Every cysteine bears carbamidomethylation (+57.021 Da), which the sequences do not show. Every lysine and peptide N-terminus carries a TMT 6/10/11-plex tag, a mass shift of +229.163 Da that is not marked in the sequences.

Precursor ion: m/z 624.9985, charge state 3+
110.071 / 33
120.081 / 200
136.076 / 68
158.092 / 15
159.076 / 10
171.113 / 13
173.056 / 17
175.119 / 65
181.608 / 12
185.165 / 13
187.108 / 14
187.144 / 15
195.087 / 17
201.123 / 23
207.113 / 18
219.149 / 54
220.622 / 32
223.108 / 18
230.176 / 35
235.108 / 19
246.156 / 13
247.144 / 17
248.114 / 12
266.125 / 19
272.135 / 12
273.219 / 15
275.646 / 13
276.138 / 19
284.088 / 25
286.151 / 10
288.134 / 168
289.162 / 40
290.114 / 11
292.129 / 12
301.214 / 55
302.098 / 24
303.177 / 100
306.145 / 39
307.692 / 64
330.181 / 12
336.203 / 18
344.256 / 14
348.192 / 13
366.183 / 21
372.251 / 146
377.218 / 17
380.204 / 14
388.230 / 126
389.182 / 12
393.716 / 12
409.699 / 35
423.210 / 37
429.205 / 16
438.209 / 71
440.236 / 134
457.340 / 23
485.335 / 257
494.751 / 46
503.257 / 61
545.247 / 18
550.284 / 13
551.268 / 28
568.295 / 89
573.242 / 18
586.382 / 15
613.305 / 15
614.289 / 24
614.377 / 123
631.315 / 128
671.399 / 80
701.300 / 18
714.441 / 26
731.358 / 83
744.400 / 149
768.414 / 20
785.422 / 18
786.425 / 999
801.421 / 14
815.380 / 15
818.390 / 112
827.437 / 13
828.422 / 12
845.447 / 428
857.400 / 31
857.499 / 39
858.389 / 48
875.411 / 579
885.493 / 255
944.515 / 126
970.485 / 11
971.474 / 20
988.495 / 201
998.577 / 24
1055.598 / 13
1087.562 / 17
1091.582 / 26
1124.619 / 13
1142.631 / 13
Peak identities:
175.119 → y1
246.156 → y2
303.177 → y3
440.236 → y4
220.622 → y4++
568.295 → y5
731.358 → y6
366.183 → y6++
818.390 → y7
409.699 → y7++
875.411 → y8
438.209 → y8++
988.495 → y9
494.751 → y9++
1087.562 → y10
614.377 → b4
671.399 → b5
786.425 → b6
885.493 → b7
998.577 → b8
1055.598 → b9
1142.631 → b10
158.092 → y1-NH3
286.151 → y3-NH3
423.210 → y4-NH3
551.268 → y5-NH3
276.138 → y5-NH3++
857.400 → y8-H2O
858.389 → y8-NH3
429.205 → y8-H2O++
970.485 → y9-H2O
971.474 → y9-NH3
768.414 → b6-H2O
1124.619 → b10-H2O
857.499 → a7
171.113 → internal LG
173.056 → internal GD
195.087 → internal HG
266.125 → internal QH
284.088 → internal EGD-H2O
292.129 → internal YQ
302.098 → internal EGD
110.071 → imm(H)
136.076 → imm(Y)
Sequence: AALEGDVLGSYQHGAR
Est. probability: 0.99
Alternative assignments: -
Molecular formula: C78[13C]4H130N23[15N]O26 | Calculated mass: 1871.9693 Da | Mass error: +2.3 ppm | Bonds covered: 12 of 15 | Protein's organism: Escherichia coli | Termini: one end was not made by the enzyme

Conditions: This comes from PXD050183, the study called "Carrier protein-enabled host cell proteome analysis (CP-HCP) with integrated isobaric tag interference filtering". Derived from Escherichia coli. The sample: strain: DH5-alpha; material: cell lysate digest; medium: LB broth. The protein sample was treated with trypsin for digestion. Instrument: Orbitrap Fusion (fragmentation by HCD).